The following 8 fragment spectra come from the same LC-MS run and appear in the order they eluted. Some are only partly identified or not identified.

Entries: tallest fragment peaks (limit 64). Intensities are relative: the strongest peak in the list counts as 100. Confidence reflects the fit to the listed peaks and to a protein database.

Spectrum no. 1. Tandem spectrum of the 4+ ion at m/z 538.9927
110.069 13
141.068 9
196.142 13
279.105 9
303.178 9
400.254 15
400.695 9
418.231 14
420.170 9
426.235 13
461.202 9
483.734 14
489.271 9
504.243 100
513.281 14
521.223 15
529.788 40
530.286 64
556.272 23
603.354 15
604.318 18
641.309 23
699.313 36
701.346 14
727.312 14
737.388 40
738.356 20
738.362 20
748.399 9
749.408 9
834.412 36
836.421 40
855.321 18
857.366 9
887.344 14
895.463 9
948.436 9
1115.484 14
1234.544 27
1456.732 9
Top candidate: DANFHC[Carbamidomethyl]AAHYDLPSGQHGR
Chance of being right: 90%
Error: +5.7 ppm; Backbone bonds with an ion: 3 of 18; Species: Mus musculus
Fragment ions:
834.412  y8-NH3
641.309  y6
738.362  y7
887.344  b8
110.069  H immonium

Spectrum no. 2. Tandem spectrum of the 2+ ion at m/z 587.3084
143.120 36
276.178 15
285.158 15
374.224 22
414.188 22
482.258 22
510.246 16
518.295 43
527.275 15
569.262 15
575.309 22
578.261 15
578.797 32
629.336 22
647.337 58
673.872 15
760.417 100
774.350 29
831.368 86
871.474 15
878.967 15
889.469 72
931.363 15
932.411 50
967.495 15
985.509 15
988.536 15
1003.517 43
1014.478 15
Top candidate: GQEVLLQGSDK
Chance of being right: 25%
Competing matches: something unlisted [75%]
Fragment ions:
760.417  y7
647.337  y6
578.797  prec-NH3(2+)
629.336  y6-H2O
510.246  b5-NH3
527.275  b5
988.536  y9

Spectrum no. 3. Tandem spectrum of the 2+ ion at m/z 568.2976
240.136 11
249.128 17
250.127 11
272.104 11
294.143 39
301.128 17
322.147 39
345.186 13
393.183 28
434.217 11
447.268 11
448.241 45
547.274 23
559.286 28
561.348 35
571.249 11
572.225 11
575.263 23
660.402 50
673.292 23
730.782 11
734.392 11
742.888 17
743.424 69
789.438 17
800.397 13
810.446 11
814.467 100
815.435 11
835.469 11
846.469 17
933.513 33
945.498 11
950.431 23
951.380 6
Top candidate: unknown

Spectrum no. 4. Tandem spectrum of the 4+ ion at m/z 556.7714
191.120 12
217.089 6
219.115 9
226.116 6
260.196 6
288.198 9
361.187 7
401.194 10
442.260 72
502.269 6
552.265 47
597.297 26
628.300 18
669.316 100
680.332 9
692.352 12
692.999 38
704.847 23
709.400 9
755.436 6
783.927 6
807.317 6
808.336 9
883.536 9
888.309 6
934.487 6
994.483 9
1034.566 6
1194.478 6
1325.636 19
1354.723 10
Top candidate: no confident match

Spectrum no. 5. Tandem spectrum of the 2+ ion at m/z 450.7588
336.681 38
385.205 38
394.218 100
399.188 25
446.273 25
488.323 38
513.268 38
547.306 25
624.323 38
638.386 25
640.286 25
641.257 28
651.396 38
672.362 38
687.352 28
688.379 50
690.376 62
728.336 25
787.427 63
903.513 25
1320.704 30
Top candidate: no reliable match

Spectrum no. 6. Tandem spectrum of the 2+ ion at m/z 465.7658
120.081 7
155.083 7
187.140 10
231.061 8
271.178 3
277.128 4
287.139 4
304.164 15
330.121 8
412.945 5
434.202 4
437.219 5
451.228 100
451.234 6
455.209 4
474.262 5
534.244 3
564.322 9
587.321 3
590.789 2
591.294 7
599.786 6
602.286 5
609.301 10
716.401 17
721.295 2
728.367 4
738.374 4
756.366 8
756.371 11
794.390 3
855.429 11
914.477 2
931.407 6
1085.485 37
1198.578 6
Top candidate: none found

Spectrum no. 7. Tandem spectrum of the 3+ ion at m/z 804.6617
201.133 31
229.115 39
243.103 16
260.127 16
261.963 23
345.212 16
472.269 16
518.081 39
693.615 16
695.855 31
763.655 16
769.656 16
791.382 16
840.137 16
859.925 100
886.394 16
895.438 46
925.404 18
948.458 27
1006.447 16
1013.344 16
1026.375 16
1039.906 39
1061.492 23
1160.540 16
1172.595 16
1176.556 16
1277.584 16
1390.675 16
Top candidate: unassigned

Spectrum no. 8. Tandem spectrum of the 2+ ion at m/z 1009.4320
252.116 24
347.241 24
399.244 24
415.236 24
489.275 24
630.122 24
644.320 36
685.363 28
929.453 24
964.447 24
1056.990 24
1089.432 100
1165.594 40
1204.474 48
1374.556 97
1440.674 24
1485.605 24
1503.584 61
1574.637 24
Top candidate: none found

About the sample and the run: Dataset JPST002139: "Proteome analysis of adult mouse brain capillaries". Species sampled: Mus musculus. The study sets up a method to isolate brain capillaries from a single mouse brain for proteomic analysis of the blood-brain barrier. This deposit holds the adult mouse data: brain capillary fractions and whole brain lysates, later compared with neonatal capillary fractions. Experimental condition: time: adult. The proteins underwent trypsin digestion. The mass spectrometer used for acquisition was TripleTOF 5600.